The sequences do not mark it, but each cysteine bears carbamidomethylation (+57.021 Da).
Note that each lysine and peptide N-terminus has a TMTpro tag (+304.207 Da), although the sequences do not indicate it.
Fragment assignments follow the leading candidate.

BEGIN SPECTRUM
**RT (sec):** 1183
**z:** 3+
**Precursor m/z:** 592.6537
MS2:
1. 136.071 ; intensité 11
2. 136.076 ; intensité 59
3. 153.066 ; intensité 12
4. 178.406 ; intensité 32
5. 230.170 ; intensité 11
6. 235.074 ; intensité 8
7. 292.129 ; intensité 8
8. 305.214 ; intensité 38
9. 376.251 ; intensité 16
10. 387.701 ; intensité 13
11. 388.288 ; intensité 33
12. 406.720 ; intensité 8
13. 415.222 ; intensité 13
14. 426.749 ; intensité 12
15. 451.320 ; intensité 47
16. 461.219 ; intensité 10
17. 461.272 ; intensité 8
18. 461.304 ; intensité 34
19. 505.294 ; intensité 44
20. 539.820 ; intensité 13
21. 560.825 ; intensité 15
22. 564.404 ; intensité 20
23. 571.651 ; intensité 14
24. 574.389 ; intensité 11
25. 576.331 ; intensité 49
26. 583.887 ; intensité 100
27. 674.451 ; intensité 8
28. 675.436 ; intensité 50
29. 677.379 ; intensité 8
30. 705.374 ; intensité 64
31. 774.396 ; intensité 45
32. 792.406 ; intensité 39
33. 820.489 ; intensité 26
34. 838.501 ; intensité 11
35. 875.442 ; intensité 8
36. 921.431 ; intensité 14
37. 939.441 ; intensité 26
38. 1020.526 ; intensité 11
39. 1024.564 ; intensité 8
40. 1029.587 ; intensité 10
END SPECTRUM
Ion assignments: nothing assigned
Rank 1: not identified
Precursor neutral mass: 1774.939 Da

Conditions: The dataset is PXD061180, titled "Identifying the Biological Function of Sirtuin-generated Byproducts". Organism(s): Homo sapiens. Sample conditions: strain: HCT116; material: cell lysate; extract: soluble fraction after 48-58 °C heat gradient; multiplexed treatments: water control, O-acetyl-ADP-ribose, ADP-ribose, nicotinamide, NAD, AMP (1 mM each). Enzyme used for proteolysis: trypsin. For these measurements the instrument was Orbitrap Fusion Lumos and fragmentation was done by HCD.